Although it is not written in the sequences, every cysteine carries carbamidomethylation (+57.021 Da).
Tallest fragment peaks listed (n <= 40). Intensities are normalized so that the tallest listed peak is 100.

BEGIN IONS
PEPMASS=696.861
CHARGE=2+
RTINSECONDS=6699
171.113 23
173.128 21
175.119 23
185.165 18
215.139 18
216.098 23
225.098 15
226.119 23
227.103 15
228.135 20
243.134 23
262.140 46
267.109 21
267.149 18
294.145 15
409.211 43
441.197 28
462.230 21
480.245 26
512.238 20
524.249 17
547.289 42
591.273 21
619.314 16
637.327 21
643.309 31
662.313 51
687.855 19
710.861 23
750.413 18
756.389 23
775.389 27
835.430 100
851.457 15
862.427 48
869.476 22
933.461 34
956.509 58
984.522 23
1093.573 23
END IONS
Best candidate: GLEHSLIYAFDK
Chance of being right: 0.99
Next best: nothing close
Mods: none | Matched intensity: 52% | From protein: ATP phosphoribosyltransferase regulatory subunit (hisZ, O67223)
Matched peaks: 956.509 y8 | 262.140 y2 | 409.211 y3 | 547.289 y9++ | 643.309 y5 | 480.245 y4 | 171.113 b2 | 756.389 y6 | 243.134 int(LE) | 984.522 b9 | 1093.573 y9 | 869.476 y7 | 267.109 int(EH) | 637.327 b6 | 462.230 y4-H2O | 687.855 p-H2O++ | 750.413 b7 | 215.139 int(LE-CO) | 524.249 b5 | 619.314 b6-H2O | 851.457 y7-H2O | 225.098 int(HS)
Probably mixed in: QSLEASLAETEGR, 2+, precursor 695.85. Ions: 175.119 y1 | 216.098 b2 | 591.273 y5 | 662.313 y6 | 862.427 y8 | 933.461 y9

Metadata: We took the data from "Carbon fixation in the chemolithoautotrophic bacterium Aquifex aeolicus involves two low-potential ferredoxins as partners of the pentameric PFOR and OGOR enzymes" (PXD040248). Species sampled: Aquifex aeolicus. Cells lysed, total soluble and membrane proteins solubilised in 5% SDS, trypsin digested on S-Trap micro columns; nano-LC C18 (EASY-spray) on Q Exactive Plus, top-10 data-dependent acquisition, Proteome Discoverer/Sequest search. The sample: strain: VF5; material: cells; medium: SME mineral medium with thiosulfate under H2/CO2; time: late exponential phase; extract: total protein extract (5% SDS), S-Trap digestion. Digest: trypsin. For these spectra the fragmentation method was HCD.